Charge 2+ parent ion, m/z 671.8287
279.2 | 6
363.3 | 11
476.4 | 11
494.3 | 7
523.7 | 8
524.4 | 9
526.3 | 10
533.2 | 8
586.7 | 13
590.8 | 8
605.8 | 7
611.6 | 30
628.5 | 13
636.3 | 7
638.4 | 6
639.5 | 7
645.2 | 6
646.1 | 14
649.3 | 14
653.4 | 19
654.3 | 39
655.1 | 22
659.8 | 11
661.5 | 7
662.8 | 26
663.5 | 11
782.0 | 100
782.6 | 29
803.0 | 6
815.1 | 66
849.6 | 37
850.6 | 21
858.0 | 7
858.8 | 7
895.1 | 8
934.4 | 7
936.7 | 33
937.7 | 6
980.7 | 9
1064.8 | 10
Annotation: y3 = 363.3, y4 = 526.3, y5 = 639.5, y7 = 849.6, y8 = 936.7, y9 = 1064.8, y9++ = 533.2, y10++ = 590.8, b2 = 279.2, b4 = 494.3, b8 = 980.7, b4-H2O = 476.4, precursor-H2O++ = 662.8, y7 isotope = 850.6, y8 isotope = 937.7
Likeliest peptide: YDQSPLLYSEK (confidence 99%)
Theoretical neutral mass: 1341.6452 Da
Precursor error: -1.8 ppm
Share of listed intensity explained: 31%
Bond coverage: 7 of 10
Taxon: Butyrivibrio fibrisolvens
Order not shown by the fragments: P5-L6, S9-K11

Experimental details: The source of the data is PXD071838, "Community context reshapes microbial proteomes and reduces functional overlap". The sample was digested using trypsin. Acquired with CID fragmentation. Fragment masses are of low resolution, good to about 0.5 m/z.